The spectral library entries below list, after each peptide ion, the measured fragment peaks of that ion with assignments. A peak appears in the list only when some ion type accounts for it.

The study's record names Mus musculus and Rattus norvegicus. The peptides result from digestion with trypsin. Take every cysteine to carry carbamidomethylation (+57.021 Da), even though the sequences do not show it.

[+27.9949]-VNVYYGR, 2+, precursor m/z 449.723
mz: 100.076 abundance: 19 annotation: a1
mz: 128.071 abundance: 14 annotation: b1
mz: 136.076 abundance: 19 annotation: immonium Y
mz: 158.092 abundance: 7 annotation: y1-NH3
mz: 175.119 abundance: 28 annotation: y1
mz: 215.115 abundance: 8 annotation: y2-NH3
mz: 224.103 abundance: 14 annotation: b2-H2O
mz: 232.140 abundance: 11 annotation: y2
mz: 242.114 abundance: 53 annotation: b2
mz: 313.187 abundance: 10 annotation: a3
mz: 341.181 abundance: 7 annotation: b3
mz: 378.174 abundance: 6 annotation: y3-NH3
mz: 395.204 abundance: 61 annotation: y3
mz: 558.267 abundance: 100 annotation: y4
mz: 657.337 abundance: 19 annotation: y5
Confidence: 0.90

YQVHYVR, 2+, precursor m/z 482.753
mz: 101.071 abundance: 9 annotation: immonium Q
mz: 110.072 abundance: 29 annotation: immonium H
mz: 136.076 abundance: 100 annotation: immonium Y
mz: 175.119 abundance: 53 annotation: y1
mz: 237.135 abundance: 8 annotation: int(VH)
mz: 275.102 abundance: 12 annotation: b2-NH3
mz: 287.660 abundance: 20 annotation: y4(2+)
mz: 292.130 abundance: 36 annotation: b2
mz: 337.190 abundance: 9 annotation: y5(2+)
mz: 392.710 abundance: 11 annotation: y6-NH3(2+)
mz: 437.248 abundance: 29 annotation: y3
mz: 574.309 abundance: 51 annotation: y4
mz: 673.378 abundance: 69 annotation: y5
mz: 784.405 abundance: 6 annotation: y6-NH3
mz: 801.430 abundance: 10 annotation: y6
Confidence: 0.98